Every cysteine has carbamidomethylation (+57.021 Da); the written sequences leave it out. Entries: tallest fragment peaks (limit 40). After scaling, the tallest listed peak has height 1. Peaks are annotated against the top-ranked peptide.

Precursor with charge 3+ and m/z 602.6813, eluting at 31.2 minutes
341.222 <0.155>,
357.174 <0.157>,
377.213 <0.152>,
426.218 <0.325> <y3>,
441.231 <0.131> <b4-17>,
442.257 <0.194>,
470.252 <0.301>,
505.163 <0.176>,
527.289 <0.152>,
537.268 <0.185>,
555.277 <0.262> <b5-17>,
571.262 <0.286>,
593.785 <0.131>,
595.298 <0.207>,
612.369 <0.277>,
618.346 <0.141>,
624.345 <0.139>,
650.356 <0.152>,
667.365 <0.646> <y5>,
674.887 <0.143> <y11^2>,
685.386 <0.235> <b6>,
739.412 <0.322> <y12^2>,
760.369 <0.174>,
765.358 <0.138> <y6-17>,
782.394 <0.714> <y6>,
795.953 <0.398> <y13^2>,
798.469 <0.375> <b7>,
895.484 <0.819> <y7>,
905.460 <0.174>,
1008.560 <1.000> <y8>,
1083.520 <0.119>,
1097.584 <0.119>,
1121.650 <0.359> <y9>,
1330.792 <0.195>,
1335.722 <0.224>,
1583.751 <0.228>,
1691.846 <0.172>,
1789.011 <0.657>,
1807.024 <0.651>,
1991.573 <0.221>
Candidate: SKLENLLLLDLQHNR - 0.99
PTMs: none | Elemental formula: C79H136N24O24 | Calculated mass: 1805.0159 Da | Mass error: +3.4 ppm | Intensity explained: 51% | Bonds covered: 9 of 14 | Protein: Prolargin (PRELP, P51888) | Location: 192-206 | Organism: Homo sapiens | Measured neutral mass: 1805.022 Da | Order not fixed by the main ion series: S1-K2, N5-L6, L11-Q12, H13-R15

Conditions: The material is from Homo sapiens. Peptides were produced with trypsin as the protease. The mass spectrometer used for acquisition was maXis.